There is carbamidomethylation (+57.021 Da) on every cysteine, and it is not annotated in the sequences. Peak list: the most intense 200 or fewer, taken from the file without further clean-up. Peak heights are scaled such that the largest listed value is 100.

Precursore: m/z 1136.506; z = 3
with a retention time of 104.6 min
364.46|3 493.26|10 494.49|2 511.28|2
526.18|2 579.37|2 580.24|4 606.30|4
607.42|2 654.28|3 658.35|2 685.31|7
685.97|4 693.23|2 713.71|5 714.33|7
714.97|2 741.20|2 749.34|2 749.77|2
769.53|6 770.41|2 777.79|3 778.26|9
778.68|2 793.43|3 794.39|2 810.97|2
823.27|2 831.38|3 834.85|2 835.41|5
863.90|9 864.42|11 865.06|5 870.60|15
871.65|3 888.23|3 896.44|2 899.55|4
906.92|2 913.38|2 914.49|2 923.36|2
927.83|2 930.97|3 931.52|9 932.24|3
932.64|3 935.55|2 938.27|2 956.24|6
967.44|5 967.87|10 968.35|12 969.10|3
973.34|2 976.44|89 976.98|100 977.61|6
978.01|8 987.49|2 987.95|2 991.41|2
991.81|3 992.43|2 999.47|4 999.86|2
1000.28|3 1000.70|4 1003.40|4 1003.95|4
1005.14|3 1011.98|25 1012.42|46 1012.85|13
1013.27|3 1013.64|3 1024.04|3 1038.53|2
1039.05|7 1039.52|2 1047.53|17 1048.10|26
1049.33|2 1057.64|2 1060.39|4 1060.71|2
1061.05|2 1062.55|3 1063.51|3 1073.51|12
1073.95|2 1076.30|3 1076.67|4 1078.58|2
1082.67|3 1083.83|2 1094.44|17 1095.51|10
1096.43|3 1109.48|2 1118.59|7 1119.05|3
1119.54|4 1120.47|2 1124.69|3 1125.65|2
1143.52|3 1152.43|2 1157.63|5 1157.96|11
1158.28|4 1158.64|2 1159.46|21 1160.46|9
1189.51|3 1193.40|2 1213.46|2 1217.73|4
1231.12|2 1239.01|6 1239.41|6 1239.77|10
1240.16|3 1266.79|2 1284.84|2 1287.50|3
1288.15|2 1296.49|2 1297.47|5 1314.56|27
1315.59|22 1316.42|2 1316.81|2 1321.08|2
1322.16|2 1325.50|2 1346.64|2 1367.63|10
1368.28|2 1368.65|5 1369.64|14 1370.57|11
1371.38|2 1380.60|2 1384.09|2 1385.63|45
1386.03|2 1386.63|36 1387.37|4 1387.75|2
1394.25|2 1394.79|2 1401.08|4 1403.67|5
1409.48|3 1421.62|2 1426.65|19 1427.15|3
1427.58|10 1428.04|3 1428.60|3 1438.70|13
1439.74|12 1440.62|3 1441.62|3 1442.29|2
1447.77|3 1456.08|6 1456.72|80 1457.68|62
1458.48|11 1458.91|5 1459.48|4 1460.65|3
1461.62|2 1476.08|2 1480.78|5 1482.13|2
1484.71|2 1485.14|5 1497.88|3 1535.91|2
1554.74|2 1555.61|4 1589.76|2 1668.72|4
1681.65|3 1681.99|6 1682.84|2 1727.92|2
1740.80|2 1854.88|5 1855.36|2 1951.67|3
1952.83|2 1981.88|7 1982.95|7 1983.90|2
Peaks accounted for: 493.26 (y4) | 606.30 (y5) | 870.60 (b17++ or y16++) | 931.52 (b9) | 976.44 (y18++) | 999.47 (y8) | 1012.42 (y19++) | 1047.53 (y20++) | 1094.44 (b10) | 1095.51 (b10 isotope) | 1157.96 (y22++) | 1159.46 (y9) | 1160.46 (y9 isotope) | 1239.01 (y23++) | 1314.56 (b12) | 1315.59 (b12 isotope) | 1367.63 (b13-H2O) | 1369.64 (y11) | 1370.57 (y11 isotope) | 1385.63 (b13) | 1426.65 (y12) | 1438.70 (b14-H2O) | 1439.74 (b14-H2O isotope) | 1456.72 (b14) | 1457.68 (b14 isotope) | 1554.74 (y14) | 1854.88 (y17) | 1981.88 (b20) | 1982.95 (b20 isotope)
Potential peptides: {"ATPGLYNDVYGYAAPDANGAGPICETYIEGCK": 0.99}
Mods: only the fixed ones
Share of listed intensity explained: 45%
Backbone bonds with an ion: 13 of 31
Protein: Solute carrier family 5 member 8 (AB1Y20_003978, A0AB34J891)
Residues: 129-160
Measured neutral mass: 3406.496 Da
Stretches of unproven order: A1-V9, G11-Y12, D16-N18, G19-A20, P22-I23, E25-Y27, E29-K32

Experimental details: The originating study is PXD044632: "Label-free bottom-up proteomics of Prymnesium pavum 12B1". Sample: Prymnesium parvum. The sample: strain: 12B1; material: lyophilized cell pellet; extract: tryptic peptides (urea/SDS lysate). The proteins had been digested by trypsin. How were the spectra acquired? On Orbitrap Fusion, using CID. Fragment m/z values are accurate only to about 0.5.